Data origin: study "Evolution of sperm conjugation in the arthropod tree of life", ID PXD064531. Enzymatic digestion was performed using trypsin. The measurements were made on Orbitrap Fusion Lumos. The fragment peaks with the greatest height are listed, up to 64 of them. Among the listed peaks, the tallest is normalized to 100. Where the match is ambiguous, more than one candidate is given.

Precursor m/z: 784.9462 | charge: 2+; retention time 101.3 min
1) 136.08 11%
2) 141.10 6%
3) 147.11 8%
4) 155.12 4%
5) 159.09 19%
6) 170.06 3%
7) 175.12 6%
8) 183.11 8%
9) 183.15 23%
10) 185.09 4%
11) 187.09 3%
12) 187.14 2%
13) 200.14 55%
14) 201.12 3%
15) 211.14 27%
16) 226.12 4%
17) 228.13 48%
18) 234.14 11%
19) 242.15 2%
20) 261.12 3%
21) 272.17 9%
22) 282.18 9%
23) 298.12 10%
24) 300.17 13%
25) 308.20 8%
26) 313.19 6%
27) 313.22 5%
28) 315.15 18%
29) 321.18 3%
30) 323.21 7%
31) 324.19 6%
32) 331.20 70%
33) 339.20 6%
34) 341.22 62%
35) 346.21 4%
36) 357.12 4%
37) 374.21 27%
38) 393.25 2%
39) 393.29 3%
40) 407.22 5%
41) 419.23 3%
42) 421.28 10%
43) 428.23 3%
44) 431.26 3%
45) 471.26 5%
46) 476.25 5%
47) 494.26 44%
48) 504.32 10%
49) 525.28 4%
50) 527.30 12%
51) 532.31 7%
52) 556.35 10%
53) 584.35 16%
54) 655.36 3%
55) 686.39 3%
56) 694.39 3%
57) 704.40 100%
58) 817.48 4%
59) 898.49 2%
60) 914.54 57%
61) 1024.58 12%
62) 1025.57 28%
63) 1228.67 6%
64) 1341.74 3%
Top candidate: NLLWQPIPIYPSK
Reliability: 0.99
Modified residues: none; Molecular formula: C77H117N17O18; Monoisotopic mass: 1567.8762 Da; Mass error: +1.0 ppm; Bonds covered: 10 of 12; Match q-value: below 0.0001; Order taken from the database: N1-L2, P8-I9
Ion assignments: {"y6+": 704.40, "y3+": 331.20, "b3+": 341.22, "y8+": 914.54, "a2+": 200.14, "b2+": 228.13, "y4+": 494.26, "y9-NH3+": 1025.57, "int PIY": 374.21, "int PI": 211.14, "int PI-CO": 183.15, "imm. W": 159.09, "int WQ": 315.15, "int PIPIY": 584.35, "int LW": 300.17, "b4+": 527.30, "y9-H2O+": 1024.58, "imm. Y": 136.08, "y2+": 234.14, "int PIPI": 421.28, "int LW-CO": 272.17, "int PIP": 308.20, "y1+": 147.11, "b3-H2O+": 323.21, "y10+": 1228.67, "b3-NH3+": 324.19, "y3-H2O+": 313.19, "int QPI": 339.20, "a3+": 313.22, "int PIYP": 471.26, "y4-H2O+": 476.25, "y7+": 817.48, "int LWQP": 525.28, "int PS": 185.09, "int QP": 226.12, "b5+": 655.36, "int LWQ": 428.23, "int YP": 261.12, "y6-H2O+": 686.39}